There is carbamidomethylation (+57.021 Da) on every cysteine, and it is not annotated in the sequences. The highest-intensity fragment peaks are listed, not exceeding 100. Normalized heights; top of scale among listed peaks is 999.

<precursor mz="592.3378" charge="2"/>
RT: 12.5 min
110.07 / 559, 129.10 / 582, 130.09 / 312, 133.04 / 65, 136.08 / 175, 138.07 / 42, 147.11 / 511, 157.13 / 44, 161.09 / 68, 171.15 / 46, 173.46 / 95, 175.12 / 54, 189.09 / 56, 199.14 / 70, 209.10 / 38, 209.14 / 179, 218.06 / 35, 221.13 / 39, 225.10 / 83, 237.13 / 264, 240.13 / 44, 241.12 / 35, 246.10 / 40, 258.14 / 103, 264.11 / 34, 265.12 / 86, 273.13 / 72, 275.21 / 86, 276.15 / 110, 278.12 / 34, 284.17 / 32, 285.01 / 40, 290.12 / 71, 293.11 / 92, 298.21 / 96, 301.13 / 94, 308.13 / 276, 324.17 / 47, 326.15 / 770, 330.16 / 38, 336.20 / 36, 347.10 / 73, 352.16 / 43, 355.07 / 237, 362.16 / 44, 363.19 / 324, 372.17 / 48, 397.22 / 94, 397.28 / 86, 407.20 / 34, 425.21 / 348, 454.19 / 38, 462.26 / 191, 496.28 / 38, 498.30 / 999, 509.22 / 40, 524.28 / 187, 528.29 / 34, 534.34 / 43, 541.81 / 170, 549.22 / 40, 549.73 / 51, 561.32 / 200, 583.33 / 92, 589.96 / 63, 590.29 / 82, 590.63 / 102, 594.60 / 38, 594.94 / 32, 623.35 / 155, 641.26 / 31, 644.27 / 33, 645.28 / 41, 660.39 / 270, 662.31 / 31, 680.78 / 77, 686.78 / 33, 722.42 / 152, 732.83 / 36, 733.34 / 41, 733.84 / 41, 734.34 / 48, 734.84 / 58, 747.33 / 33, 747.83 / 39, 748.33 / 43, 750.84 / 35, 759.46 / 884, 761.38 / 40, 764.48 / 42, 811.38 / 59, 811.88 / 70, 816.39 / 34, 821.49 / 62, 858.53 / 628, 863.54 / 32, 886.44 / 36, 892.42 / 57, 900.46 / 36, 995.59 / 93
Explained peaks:
147.11  y1
276.15  y2
363.19  y3
462.26  y4
561.32  y5
660.39  y6
759.46  y7
858.53  y8
995.59  y9
498.30  y9(2+)
541.81  y10(2+)
189.09  b2
326.15  b3
425.21  b4
524.28  b5
623.35  b6
722.42  b7
821.49  b8
129.10  y1-H2O
130.09  y1-NH3
258.14  y2-H2O
308.13  b3-H2O
407.20  b4-H2O
161.09  a2
397.22  a4
583.33  precursor-H2O(2+)
171.15  int(VV-CO)
199.14  int(VV)
209.14  int(HV-CO)
225.10  int(SH)
237.13  int(HV)
298.21  int(VVV)
324.17  int(SHV)
336.20  int(HVV)
397.28  int(VVVV)
110.07  imm H
Match: TSHVVVVVSEK
Confidence: 99%
Modifications: none
Chemical formula: C52H90N14O17
Calculated monoisotopic mass: 1182.6608 Da
Precursor mass error: +0.2 ppm
Matched intensity: 73%
Backbone bonds with an ion: 10 of 10
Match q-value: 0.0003

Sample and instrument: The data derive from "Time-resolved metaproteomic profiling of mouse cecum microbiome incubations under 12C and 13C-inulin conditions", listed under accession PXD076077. The proteins were cleaved with trypsin. The instrument in this experiment was Orbitrap Fusion; ions were fragmented by HCD.